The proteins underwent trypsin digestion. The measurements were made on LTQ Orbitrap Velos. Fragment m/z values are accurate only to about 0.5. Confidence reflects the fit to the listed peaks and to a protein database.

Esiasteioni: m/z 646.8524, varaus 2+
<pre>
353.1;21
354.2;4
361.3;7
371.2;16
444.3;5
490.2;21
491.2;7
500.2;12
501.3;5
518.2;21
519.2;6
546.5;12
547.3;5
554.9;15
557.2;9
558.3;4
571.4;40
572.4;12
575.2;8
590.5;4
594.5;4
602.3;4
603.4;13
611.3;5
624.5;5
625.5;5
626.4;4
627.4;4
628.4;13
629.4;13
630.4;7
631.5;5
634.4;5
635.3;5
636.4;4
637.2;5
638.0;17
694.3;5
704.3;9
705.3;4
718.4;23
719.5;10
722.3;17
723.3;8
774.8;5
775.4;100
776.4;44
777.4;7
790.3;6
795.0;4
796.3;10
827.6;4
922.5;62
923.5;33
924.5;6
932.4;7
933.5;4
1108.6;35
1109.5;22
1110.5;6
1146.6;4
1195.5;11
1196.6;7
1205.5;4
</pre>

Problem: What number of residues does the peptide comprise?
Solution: 11 residues in total.

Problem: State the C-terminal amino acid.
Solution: Lysine, symbol K.

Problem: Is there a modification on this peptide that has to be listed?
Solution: No, none.

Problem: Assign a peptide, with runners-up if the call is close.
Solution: {"PSWFGFPITLK": 0.99}

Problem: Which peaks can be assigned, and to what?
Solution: b3-H2O = 353.1, y3 = 361.3, b3 = 371.2, a4 = 490.2, b4-H2O = 500.2, b4-H2O 13C = 501.3, b4 = 518.2, b4 13C = 519.2, y9 2+ = 554.9, b5-H2O = 557.2, b5-H2O 13C = 558.3, y5 = 571.4, y5 13C = 572.4, b5 = 575.2, p-H2O 2+ = 638.0, a6 = 694.3, b6-H2O = 704.3, b6-H2O 13C = 705.3, y6 = 718.4, y6 13C = 719.5, b6 = 722.3, b6 13C = 723.3, y7 = 775.4, y7 13C = 776.4, y8 = 922.5, y8 13C = 923.5, b8 = 932.4, b8 13C = 933.5, y9 = 1108.6, y9 13C = 1109.5, b10 = 1146.6, y10 = 1195.5, y10 13C = 1196.6

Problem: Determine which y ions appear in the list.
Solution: y3, y5, y6, y7, y8, y9 and y10.